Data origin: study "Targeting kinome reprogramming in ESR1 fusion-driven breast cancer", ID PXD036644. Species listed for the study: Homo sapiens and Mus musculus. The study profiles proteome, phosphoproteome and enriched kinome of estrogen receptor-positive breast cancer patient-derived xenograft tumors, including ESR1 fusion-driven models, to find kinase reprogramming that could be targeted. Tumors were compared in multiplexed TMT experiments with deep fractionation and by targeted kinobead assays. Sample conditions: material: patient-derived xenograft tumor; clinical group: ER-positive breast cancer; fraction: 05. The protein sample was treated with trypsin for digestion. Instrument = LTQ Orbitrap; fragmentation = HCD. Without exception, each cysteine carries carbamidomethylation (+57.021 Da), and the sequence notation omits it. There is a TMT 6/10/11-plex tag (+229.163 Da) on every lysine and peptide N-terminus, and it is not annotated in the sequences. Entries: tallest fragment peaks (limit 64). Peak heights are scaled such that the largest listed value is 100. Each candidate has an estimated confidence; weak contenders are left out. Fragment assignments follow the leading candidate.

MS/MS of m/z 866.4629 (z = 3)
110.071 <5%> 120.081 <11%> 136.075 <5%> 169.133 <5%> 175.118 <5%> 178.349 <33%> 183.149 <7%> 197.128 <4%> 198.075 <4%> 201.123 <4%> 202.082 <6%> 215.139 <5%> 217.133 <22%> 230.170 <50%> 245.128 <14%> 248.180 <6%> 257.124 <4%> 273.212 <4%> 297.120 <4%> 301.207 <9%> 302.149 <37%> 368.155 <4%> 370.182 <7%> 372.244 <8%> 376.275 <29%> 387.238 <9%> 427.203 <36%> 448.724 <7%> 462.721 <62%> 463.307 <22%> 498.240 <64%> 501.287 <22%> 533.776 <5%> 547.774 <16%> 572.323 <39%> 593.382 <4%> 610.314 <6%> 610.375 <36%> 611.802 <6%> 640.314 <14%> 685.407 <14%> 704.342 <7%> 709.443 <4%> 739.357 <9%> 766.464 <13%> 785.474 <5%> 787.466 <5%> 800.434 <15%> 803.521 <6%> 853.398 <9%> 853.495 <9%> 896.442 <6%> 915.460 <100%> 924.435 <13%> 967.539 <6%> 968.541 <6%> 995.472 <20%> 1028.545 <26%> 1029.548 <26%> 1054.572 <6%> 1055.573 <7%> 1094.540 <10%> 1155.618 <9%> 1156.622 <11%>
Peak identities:
mz,ion
376.275,y1
463.307,y2
610.375,y3
709.443,y4
766.464,y5
853.495,y6
967.539,y7
1054.572,y8
1155.618,y9
301.207,b1
372.244,b2
501.287,b3
572.323,b4
685.407,b5
800.434,b6
915.460,b7
1028.545,b8
273.212,a1
302.149,internal-PFG
120.081,imm F
230.170,tag ion
968.541,y7 M+1
1029.548,b8 M+1
1055.573,y8 M+1
1156.622,y9 M+1
Hits:
1. AAEAIDDIPFGITSNSGVFSK, very strong
Modified residues: only the fixed ones
Formula: C111[13C]8H187N25[15N]2O37
Precursor error: -4.7 ppm
Intensity explained: 53%
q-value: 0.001
Protein match: Protein disulfide-isomerase (P4hb, P09103)
Location: 177-197
Observed mass: 2596.367 Da
Stretches of unproven order: P9-I12